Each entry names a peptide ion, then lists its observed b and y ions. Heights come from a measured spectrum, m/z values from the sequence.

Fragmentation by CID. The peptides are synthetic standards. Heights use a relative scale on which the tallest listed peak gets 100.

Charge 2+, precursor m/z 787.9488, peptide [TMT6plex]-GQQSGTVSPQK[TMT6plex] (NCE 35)
287.192 | 5.0% [b1],
376.276 | 33.0% [y1],
415.250 | 13.0% [b2],
504.334 | 6.0% [y2],
516.798 | 2.0% [y8(2+)],
543.309 | 24.0% [b3],
601.387 | 100.0% [y3],
630.341 | 18.0% [b4],
687.362 | 17.0% [b5],
688.419 | 79.0% [y4],
887.478 | 50.0% [b7],
888.535 | 24.0% [y6],
945.557 | 24.0% [y7],
974.510 | 71.0% [b8],
1032.589 | 27.0% [y8],
1071.563 | 2.0% [b9],
1160.647 | 10.0% [y9],
1199.622 | 16.0% [b10],
1288.706 | 2.0% [y10]

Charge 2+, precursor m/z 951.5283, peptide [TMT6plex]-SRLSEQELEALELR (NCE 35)
288.203 | 45.0% [y2],
317.202 | 4.0% [b1],
417.246 | 5.0% [y3],
473.303 | 21.0% [b2],
530.330 | 16.0% [y4],
586.387 | 34.0% [b3],
586.827 | 17.0% [b8(2+)],
601.367 | 76.0% [y5],
615.322 | 2.0% [y10(2+)],
651.349 | 59.0% [b9(2+)],
673.419 | 13.0% [b4],
686.867 | 75.0% [b10(2+)],
715.380 | 3.0% [y12(2+)],
730.409 | 8.0% [y6],
743.409 | 37.0% [b11(2+)],
793.431 | 14.0% [y13(2+)],
802.462 | 60.0% [b5],
807.930 | 100.0% [b12(2+)],
843.493 | 58.0% [y7],
864.472 | 54.0% [b13(2+)],
930.521 | 72.0% [b6],
972.536 | 7.0% [y8],
1059.563 | 39.0% [b7],
1100.595 | 53.0% [y9],
1172.647 | 33.0% [b8],
1229.637 | 8.0% [y10],
1301.690 | 71.0% [b9],
1316.669 | 15.0% [y11],
1372.727 | 12.0% [b10],
1429.753 | 22.0% [y12],
1485.811 | 13.0% [b11],
1585.854 | 2.0% [y13],
1614.854 | 82.0% [b12],
1727.938 | 23.0% [b13]

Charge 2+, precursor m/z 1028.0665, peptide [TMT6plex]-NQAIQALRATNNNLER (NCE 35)
344.213 | 8.0% [b1],
417.246 | 3.0% [y3],
472.272 | 16.0% [b2],
531.289 | 3.0% [y4],
543.309 | 28.0% [b3],
544.284 | 5.0% [y9(2+)],
562.841 | 3.0% [b8(2+)],
598.359 | 1.0% [b9(2+)],
600.826 | 2.0% [y10(2+)],
645.331 | 4.0% [y5],
656.393 | 25.0% [b4],
700.374 | 3.0% [y12(2+)],
705.904 | 2.0% [b11(2+)],
756.916 | 3.0% [y13(2+)],
759.374 | 6.0% [y6],
762.926 | 7.0% [b12(2+)],
784.451 | 23.0% [b5],
792.434 | 4.0% [y14(2+)],
819.947 | 29.0% [b13(2+)],
855.489 | 21.0% [b6],
856.464 | 18.0% [y15(2+)],
860.422 | 11.0% [y7],
876.489 | 21.0% [b14(2+)],
931.459 | 27.0% [y8],
941.011 | 100.0% [b15(2+)],
968.573 | 25.0% [b7],
1087.560 | 2.0% [y9],
1124.674 | 14.0% [b8],
1195.711 | 4.0% [b9],
1200.644 | 1.0% [y10],
1271.682 | 3.0% [y11],
1296.759 | 5.0% [b10],
1399.740 | 2.0% [y12],
1410.802 | 8.0% [b11],
1524.844 | 8.0% [b12],
1583.861 | 1.0% [y14],
1638.887 | 2.0% [b13],
1751.971 | 3.0% [b14],
1881.014 | 37.0% [b15]

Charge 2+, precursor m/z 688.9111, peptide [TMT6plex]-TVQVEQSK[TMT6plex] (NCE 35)
331.218 | 41.3% [b1],
376.276 | 46.2% [y1],
410.242 | 2.5% [y5(2+)],
430.286 | 37.5% [b2],
463.308 | 50.0% [y2],
474.272 | 3.8% [y6(2+)],
523.806 | 10.0% [y7(2+)],
558.345 | 68.8% [b3],
591.366 | 70.0% [y3],
657.413 | 100.0% [b4],
720.409 | 61.2% [y4],
786.456 | 53.8% [b5],
819.477 | 51.3% [y5],
914.514 | 30.0% [b6],
947.536 | 61.2% [y6],
1001.547 | 15.0% [b7],
1046.604 | 70.0% [y7]

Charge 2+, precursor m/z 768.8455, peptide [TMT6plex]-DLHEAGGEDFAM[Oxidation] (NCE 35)
237.090 | 2.0% [y2],
345.197 | 5.0% [b1],
384.159 | 4.0% [y3],
426.724 | 1.0% [b6(2+)],
455.235 | 3.0% [b7(2+)],
458.281 | 3.0% [b2],
499.186 | 2.0% [y4],
519.756 | 6.0% [b8(2+)],
577.270 | 56.0% [b9(2+)],
595.340 | 10.0% [b3],
596.751 | 1.0% [y11(2+)],
628.228 | 2.0% [y5],
650.804 | 61.0% [b10(2+)],
685.250 | 2.0% [y6],
686.323 | 100.0% [b11(2+)],
724.383 | 17.0% [b4],
742.271 | 6.0% [y7],
795.420 | 16.0% [b5],
813.308 | 7.0% [y8],
852.441 | 6.0% [b6],
909.463 | 3.0% [b7],
942.351 | 4.0% [y9],
1038.505 | 12.0% [b8],
1079.410 | 2.0% [y10],
1153.532 | 17.0% [b9],
1192.494 | 6.0% [y11],
1300.601 | 9.0% [b10],
1371.638 | 6.0% [b11]

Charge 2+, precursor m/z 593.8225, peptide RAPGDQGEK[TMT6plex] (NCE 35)
228.146 | 1.0% [b2],
345.703 | 2.0% [y4(2+)],
376.276 | 15.0% [y1],
382.220 | 2.0% [b4],
480.253 | 24.0% [y7(2+)],
497.247 | 100.0% [b5],
505.318 | 5.0% [y2],
515.772 | 22.0% [y8(2+)],
562.340 | 76.0% [y3],
625.305 | 2.0% [b6],
682.327 | 1.0% [b7],
690.398 | 66.0% [y4],
805.425 | 3.0% [y5],
811.369 | 8.0% [b8],
862.447 | 1.0% [y6],
959.500 | 13.0% [y7],
1030.537 | 15.0% [y8]

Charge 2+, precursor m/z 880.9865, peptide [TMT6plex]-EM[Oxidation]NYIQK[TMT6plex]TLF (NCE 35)
359.213 | 22.0% [b1],
506.248 | 5.0% [b2],
620.291 | 9.0% [b3],
628.366 | 1.0% [y8(2+)],
691.381 | 32.0% [b7(2+)],
701.884 | 10.0% [y9(2+)],
737.476 | 29.0% [y4],
741.905 | 60.0% [b8(2+)],
783.354 | 16.0% [b4],
798.447 | 100.0% [b9(2+)],
865.534 | 28.0% [y5],
896.439 | 15.0% [b5],
978.619 | 29.0% [y6],
1024.497 | 15.0% [b6],
1141.682 | 16.0% [y7],
1255.725 | 15.0% [y8],
1381.755 | 1.0% [b7],
1402.760 | 8.0% [y9]

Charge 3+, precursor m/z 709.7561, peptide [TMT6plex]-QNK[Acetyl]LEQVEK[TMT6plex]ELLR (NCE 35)
288.203 | 3.0% [y2],
321.692 | 19.0% [b3(2+)],
358.229 | 10.0% [b1],
378.234 | 4.0% [b4(2+)],
401.287 | 19.0% [y3],
442.756 | 3.0% [b5(2+)],
444.297 | 34.0% [y5(2+)],
472.272 | 9.0% [b2],
506.785 | 3.0% [b6(2+)],
508.819 | 6.0% [y6(2+)],
530.330 | 6.0% [y4],
556.319 | 5.0% [b7(2+)],
558.353 | 11.0% [y7(2+)],
620.840 | 4.0% [b8(2+)],
622.382 | 24.0% [y8(2+)],
642.377 | 31.0% [b3],
686.904 | 17.0% [y9(2+)],
743.446 | 11.0% [y10(2+)],
755.461 | 26.0% [b4],
799.469 | 26.0% [b9(2+)],
828.498 | 10.0% [y11(2+)],
863.991 | 100.0% [b10(2+)],
884.504 | 37.0% [b5],
885.520 | 64.0% [y12(2+)],
887.588 | 10.0% [y5],
920.533 | 64.0% [b11(2+)],
977.075 | 64.0% [b12(2+)],
1012.562 | 13.0% [b6],
1016.630 | 12.0% [y6],
1111.631 | 6.0% [b7],
1115.699 | 7.0% [y7],
1240.673 | 12.0% [b8],
1243.757 | 5.0% [y8],
1372.800 | 4.0% [y9],
1485.884 | 2.0% [y10]

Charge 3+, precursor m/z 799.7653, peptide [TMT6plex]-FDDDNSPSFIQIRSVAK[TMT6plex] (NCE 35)
376.276 | 11.0% [y1],
377.239 | 7.0% [b1],
395.261 | 2.0% [y5(2+)],
447.313 | 14.0% [y2],
451.803 | 2.0% [y6(2+)],
492.266 | 34.0% [b2],
515.832 | 4.0% [y7(2+)],
546.381 | 7.0% [y3],
572.374 | 4.0% [y8(2+)],
607.292 | 49.0% [b3],
633.413 | 21.0% [y4],
645.908 | 2.0% [y9(2+)],
689.424 | 2.0% [y10(2+)],
722.319 | 52.0% [b4],
737.951 | 34.0% [y11(2+)],
781.467 | 14.0% [y12(2+)],
789.514 | 6.0% [y5],
836.362 | 9.0% [b5],
838.488 | 71.0% [y13(2+)],
882.941 | 6.0% [b13(2+)],
896.002 | 100.0% [y14(2+)],
902.598 | 3.0% [y6],
923.394 | 19.0% [b6],
926.457 | 4.0% [b14(2+)],
953.515 | 35.0% [y15(2+)],
975.992 | 5.0% [b15(2+)],
1011.510 | 32.0% [b16(2+)],
1020.447 | 8.0% [b7],
1030.657 | 4.0% [y7],
1107.479 | 6.0% [b8],
1143.741 | 3.0% [y8],
1254.548 | 7.0% [b9],
1367.632 | 5.0% [b10],
1377.842 | 1.0% [y10],
1474.894 | 3.0% [y11],
1495.690 | 2.0% [b11],
1608.774 | 1.0% [b12]

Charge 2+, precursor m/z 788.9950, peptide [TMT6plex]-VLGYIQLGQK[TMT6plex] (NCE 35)
329.239 | 54.0% [b1],
376.276 | 35.0% [y1],
442.323 | 42.0% [b2],
458.295 | 1.0% [y6(2+)],
499.344 | 40.0% [b3],
504.334 | 16.0% [y2],
561.356 | 97.0% [y3],
624.879 | 2.0% [y9(2+)],
662.407 | 76.0% [b4],
674.440 | 64.0% [y4],
775.492 | 59.0% [b5],
802.498 | 45.0% [y5],
903.550 | 67.0% [b6],
915.582 | 63.0% [y6],
1016.634 | 53.0% [b7],
1073.656 | 16.0% [b8],
1078.646 | 31.0% [y7],
1135.667 | 100.0% [y8],
1201.714 | 23.0% [b9],
1248.751 | 99.0% [y9]

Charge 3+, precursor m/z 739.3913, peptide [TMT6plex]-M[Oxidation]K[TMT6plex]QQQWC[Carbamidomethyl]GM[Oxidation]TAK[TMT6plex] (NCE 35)
376.276 | 33.3% [y1],
447.313 | 50.0% [y2],
548.361 | 66.7% [y3],
549.767 | 16.7% [y7(2+)],
559.823 | 100.0% [b5(2+)],
652.863 | 83.3% [b6(2+)],
695.396 | 16.7% [y4],
732.878 | 16.7% [b7(2+)],
752.417 | 66.7% [y5],
761.389 | 16.7% [b8(2+)],
834.907 | 50.0% [b9(2+)],
885.430 | 33.3% [b10(2+)],
912.448 | 66.7% [y6],
920.949 | 50.0% [b11(2+)],
990.581 | 16.7% [b4],
1098.527 | 33.3% [y7]

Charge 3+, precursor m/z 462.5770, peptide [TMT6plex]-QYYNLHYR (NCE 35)
175.119 | 33.3% [y1],
238.124 | 38.9% [y3(2+)],
294.666 | 16.7% [y4(2+)],
338.182 | 61.1% [y2],
351.688 | 11.1% [y5(2+)],
358.229 | 27.8% [b1],
433.219 | 22.2% [y6(2+)],
475.241 | 100.0% [y3],
514.751 | 11.1% [y7(2+)],
521.292 | 77.8% [b2],
524.774 | 16.7% [b6(2+)],
588.325 | 44.4% [y4],
606.306 | 61.1% [b7(2+)],
684.355 | 33.3% [b3],
702.368 | 44.4% [y5],
798.398 | 44.4% [b4],
911.482 | 16.7% [b5]